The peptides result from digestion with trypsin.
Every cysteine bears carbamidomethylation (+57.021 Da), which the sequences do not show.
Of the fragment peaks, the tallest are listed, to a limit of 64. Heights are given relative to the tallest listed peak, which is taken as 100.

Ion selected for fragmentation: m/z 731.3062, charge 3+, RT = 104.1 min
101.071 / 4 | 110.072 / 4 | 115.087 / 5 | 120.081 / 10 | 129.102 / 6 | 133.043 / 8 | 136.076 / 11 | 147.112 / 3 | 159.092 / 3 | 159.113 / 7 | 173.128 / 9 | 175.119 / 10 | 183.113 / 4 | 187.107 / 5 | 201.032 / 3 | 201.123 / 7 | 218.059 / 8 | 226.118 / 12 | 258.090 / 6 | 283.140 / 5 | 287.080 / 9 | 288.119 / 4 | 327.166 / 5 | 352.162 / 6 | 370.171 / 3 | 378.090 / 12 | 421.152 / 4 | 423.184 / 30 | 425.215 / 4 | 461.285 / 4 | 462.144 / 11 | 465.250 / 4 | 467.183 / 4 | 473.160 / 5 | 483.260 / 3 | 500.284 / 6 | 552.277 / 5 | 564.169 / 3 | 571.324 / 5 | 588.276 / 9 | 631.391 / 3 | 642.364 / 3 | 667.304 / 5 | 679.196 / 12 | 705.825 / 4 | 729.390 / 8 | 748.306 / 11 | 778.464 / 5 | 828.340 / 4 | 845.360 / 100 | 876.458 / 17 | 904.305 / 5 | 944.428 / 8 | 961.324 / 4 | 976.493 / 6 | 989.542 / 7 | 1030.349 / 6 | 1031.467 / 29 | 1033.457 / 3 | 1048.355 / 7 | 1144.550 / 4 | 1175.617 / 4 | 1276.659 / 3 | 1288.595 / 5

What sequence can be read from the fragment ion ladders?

Since the precursor at m/z 731.3062 has charge 3+, its neutral mass is 2190.897 Da.

y ladder (C-terminus first), start = water + proton (19.018):
y1 175.119: +156.101 = R
y3 425.215: +250.096 = a gap, perhaps S + Y
y4 588.276: +163.061 = Y
y5 748.306: +160.030 = C(+57.02)
y6 845.360: +97.054 = P
y7 944.428: +99.068 = V
y8 1031.467: +87.039 = S
y9 1144.550: +113.083 = L/I
y11 1288.595: +144.045 = a gap, perhaps G + S
From the last y ion to the intact peptide (MH+): 903.31 = an open gap

b series from the N-terminal end, starting value H+ (1.007):
b2 218.059: +217.052 = a gap, perhaps C(+57.02) + G
b3 378.090: +160.031 = C(+57.02)
b4 564.169: +186.079 = W
b5 679.196: +115.027 = D
b7 904.305: +225.109 = a gap, perhaps P + Q
b8 961.324: +57.019 = G
b9 1048.355: +87.031 = S

That gives [gap 217.052]CWD[gap 225.109]GSLSVPCY[gap 250.096]R; these steps do not settle the rest. Read L as L or I.

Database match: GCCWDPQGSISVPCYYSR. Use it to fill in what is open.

- GC[Carbamidomethyl]: calculated 217.052, observed 217.052
- PQ: calculated 225.111, observed 225.109
- YS: calculated 250.095, observed 250.096
Calculated mass 2190.892 Da; observed 2190.897 Da.

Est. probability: 99%
Ion assignments:
* 175.119 = y1
* 425.215 = y3
* 588.276 = y4
* 748.306 = y5
* 845.360 = y6
* 423.184 = y6^2
* 944.428 = y7
* 1031.467 = y8
* 1144.550 = y9
* 1288.595 = y11
* 218.059 = b2
* 378.090 = b3
* 564.169 = b4
* 679.196 = b5
* 904.305 = b7
* 961.324 = b8
* 1048.355 = b9
* 828.340 = y6-NH3
* 1030.349 = b9-H2O
* 159.113 = SV-CO internal
* 173.128 = SI-CO internal
* 183.113 = SI-H2O internal
* 187.107 = SV internal
* 201.123 = SI internal
* 226.118 = PQ internal
* 258.090 = PC internal
* 283.140 = PQG internal
* 370.171 = PQGS internal
* 421.152 = PCY internal
* 462.144 = CWD internal
* 101.071 = imm Q
* 133.043 = imm C(cam)
* 136.076 = imm Y
* 159.092 = imm W